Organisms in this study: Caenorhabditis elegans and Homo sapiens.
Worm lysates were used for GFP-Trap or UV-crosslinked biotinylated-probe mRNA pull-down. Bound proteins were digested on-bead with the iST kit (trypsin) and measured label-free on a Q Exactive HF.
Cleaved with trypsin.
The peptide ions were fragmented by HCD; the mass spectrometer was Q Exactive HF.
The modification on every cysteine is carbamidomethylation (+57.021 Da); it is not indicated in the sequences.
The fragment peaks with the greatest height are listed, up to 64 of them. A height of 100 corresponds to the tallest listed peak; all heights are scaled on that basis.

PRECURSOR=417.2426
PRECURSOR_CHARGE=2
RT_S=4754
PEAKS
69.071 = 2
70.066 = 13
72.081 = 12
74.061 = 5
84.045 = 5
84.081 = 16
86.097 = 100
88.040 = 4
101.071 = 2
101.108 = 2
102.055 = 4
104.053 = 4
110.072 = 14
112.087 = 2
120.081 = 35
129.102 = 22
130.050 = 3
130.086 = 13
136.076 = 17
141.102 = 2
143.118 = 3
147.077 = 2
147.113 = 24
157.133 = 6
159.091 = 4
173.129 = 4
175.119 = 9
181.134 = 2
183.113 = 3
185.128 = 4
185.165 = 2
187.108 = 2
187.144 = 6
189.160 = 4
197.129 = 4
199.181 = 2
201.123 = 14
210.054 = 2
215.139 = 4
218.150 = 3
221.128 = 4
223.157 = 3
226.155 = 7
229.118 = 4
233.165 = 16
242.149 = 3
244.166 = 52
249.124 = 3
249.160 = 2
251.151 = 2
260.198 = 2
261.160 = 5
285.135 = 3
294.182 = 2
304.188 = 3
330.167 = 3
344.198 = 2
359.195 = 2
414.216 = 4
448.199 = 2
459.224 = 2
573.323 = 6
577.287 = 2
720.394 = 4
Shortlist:
  IFTLDPK [good, 95%]
Share of listed intensity explained: 71%
Bond coverage: 5 of 6
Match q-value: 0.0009
Protein: Transthyretin-like family protein (ttr-21, O17776)
Location: 83-89
Taxon: Caenorhabditis elegans
Observed mass: 832.471 Da
Stretches of unproven order: T3-L4
Matched peaks: immonium P = 70.066, immonium T = 74.061, immonium K-NH3 = 84.081, immonium L/I = 86.097, immonium D = 88.040, immonium K = 101.108, immonium F = 120.081, y1-H2O = 129.102, y1-NH3 = 130.086, y1 = 147.113, int(TL-CO) = 187.144, int(TL-H2O) = 197.129, int(LD-CO) = 201.123, int(TL) = 215.139, int(FT-CO) = 221.128, y2-H2O = 226.155, int(LD) = 229.118, a2 = 233.165, y2 = 244.166, int(FT) = 249.124, b2 = 261.160, int(TLD) = 330.167, b3-H2O = 344.198, y3 = 359.195, y5 = 573.323, y6 = 720.394